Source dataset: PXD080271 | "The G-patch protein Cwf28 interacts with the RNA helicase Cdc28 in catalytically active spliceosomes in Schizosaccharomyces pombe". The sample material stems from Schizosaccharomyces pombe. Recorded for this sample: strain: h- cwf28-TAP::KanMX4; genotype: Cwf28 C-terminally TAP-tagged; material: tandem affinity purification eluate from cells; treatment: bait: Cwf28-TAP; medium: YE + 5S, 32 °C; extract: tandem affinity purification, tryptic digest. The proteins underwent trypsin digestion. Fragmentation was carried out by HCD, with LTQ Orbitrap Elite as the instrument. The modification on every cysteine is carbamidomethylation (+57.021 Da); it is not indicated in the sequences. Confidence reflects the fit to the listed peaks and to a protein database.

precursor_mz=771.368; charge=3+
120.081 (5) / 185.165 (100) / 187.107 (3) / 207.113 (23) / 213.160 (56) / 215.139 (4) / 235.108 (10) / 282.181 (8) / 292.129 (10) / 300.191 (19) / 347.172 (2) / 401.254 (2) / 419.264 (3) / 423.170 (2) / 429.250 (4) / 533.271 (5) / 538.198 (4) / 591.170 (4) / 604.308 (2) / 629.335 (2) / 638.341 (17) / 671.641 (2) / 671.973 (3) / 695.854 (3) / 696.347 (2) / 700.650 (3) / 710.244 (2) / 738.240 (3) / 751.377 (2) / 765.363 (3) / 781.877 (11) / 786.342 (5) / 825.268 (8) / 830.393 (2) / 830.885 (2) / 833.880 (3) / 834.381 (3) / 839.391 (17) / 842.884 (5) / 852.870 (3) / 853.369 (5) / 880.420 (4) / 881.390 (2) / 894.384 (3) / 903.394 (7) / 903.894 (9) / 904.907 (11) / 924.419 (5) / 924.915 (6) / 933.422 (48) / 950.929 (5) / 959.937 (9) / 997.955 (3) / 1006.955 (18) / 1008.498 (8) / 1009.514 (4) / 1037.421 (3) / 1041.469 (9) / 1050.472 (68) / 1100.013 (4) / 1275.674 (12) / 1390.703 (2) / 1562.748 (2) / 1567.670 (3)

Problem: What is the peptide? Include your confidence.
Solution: LVSFGMDGDDPAVKEFAHTLY [0.99]

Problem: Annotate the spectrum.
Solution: y4 at 533.271; y5 at 604.308; y6 at 751.377; y7 at 880.420; y11 at 1275.674; y11^2 at 638.341; y12 at 1390.703; y12^2 at 695.854; y14 at 1562.748; y14^2 at 781.877; y15^2 at 839.391; y16^2 at 904.907; y17^2 at 933.422; y18^2 at 1006.955; y18^3 at 671.641; y19^2 at 1050.472; y19^3 at 700.650; y20^2 at 1100.013; b2 at 213.160; b3 at 300.191; b10 at 1037.421; y11-H2O^2 at 629.335; y15-H2O^2 at 830.393; y15-NH3^2 at 830.885; y17-H2O^2 at 924.419; y17-NH3^2 at 924.915; y18-H2O^2 at 997.955; y19-H2O^2 at 1041.469; b3-H2O at 282.181; b4-H2O at 429.250; a2 at 185.165; parent-H2O^3 at 765.363; internal-VS at 187.107; internal-SF-CO at 207.113; internal-TL at 215.139; internal-SF at 235.108; internal-SFG at 292.129; internal-SFGM at 423.170; imm(F) at 120.081; y18^3 13C at 671.973